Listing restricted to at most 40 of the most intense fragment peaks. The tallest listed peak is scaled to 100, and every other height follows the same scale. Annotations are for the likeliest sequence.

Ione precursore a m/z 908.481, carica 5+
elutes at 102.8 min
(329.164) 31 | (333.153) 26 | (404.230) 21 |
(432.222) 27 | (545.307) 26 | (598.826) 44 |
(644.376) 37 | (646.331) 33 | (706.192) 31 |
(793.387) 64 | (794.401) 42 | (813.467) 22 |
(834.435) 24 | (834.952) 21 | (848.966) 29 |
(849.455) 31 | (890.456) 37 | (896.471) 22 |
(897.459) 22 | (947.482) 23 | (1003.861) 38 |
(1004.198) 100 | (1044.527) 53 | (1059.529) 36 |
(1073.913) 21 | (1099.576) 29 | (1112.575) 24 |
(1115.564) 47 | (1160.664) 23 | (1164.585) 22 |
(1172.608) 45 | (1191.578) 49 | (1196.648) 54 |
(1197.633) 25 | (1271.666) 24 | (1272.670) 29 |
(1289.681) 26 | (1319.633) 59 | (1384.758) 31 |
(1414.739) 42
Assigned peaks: 1196.648 -> y10, 598.826 -> y10^2, 1414.739 -> y12, 1003.861 -> y26^3, 1073.913 -> y28^3, 646.331 -> b6, 793.387 -> b7, 890.456 -> b8, 1044.527 -> b10, 1191.578 -> b11, 1319.633 -> b12, 1099.576 -> b20-17^2, 1172.608 -> b21-18^2, 329.164 -> internal PCK, 333.153 -> internal GFQ, 1004.198 -> y26^3 isotope
Candidate peptides:
* [-17.0265]-QANLVHFPPGFQPIPCKPLFFDLALNHVAFPPLEDKLEQK (toss-up)

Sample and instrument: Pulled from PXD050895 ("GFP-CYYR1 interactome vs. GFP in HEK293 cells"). The sample was prepared from Homo sapiens. Sample details: strain: HEK293; material: cell lysate; extract: GFP-Trap affinity pull-down. Proteins were cut into peptides with trypsin. How were the spectra acquired? On Q Exactive HF-X, using HCD.